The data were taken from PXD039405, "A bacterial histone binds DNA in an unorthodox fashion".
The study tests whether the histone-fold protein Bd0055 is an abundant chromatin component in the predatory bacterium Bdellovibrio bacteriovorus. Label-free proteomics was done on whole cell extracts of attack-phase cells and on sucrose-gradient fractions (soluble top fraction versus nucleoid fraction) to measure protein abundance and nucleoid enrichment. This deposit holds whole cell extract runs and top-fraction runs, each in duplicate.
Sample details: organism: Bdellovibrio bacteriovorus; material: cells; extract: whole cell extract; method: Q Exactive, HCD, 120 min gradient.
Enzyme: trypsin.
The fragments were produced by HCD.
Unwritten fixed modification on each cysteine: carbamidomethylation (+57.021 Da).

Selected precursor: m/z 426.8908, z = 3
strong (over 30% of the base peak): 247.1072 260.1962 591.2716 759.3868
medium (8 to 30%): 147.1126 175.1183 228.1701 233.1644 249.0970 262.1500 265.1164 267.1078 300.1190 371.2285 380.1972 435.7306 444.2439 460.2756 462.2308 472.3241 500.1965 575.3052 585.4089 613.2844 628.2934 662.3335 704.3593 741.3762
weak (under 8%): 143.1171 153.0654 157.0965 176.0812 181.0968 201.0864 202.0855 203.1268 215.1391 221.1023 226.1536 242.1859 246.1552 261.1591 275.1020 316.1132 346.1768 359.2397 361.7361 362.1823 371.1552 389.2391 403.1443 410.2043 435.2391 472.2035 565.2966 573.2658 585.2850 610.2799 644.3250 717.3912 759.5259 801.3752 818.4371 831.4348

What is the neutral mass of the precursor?
1277.651 Da, i.e. (m/z − 1.00728) × 3.

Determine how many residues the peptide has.
11 amino acid residues.

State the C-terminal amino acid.
Lysine (K)

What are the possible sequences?
1. EYVKPSDAELK (prob. 0.99)

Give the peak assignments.
y1: 147.1126
int(AE): 201.0864
int(KP): 226.1536
int(VK): 228.1701
y2-H2O: 242.1859
y2: 260.1962
a2: 265.1164
b2-H2O: 275.1020
int(PSD): 300.1190
int(DAE): 316.1132
int(PSDA): 371.1552
y3-H2O: 371.2285
y7^2+: 380.1972
y3: 389.2391
int(SDAE): 403.1443
y8-H2O^2+: 435.2391
y8-NH3^2+: 435.7306
y8^2+: 444.2439
y4: 460.2756
int(PSDAE): 500.1965
y5: 575.3052
int(PSDAEL): 613.2844
y6-H2O: 644.3250
y6: 662.3335
b6: 704.3593
y7-H2O: 741.3762
y7: 759.3868
b7-H2O: 801.3752

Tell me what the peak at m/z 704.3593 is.
Peak m/z 704.3593 -> b6: the first 6 residues (EYVKPS), charge 1+.

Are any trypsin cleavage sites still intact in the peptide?
Count: 0.

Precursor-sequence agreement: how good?
The m/z calculates to 426.8907, so the error is +0.2 ppm.

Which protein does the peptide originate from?
peptide-methionine (R)-S-oxide reductase (Bd1365, Q6MN95, Bdellovibrio bacteriovorus), residues 22 to 32.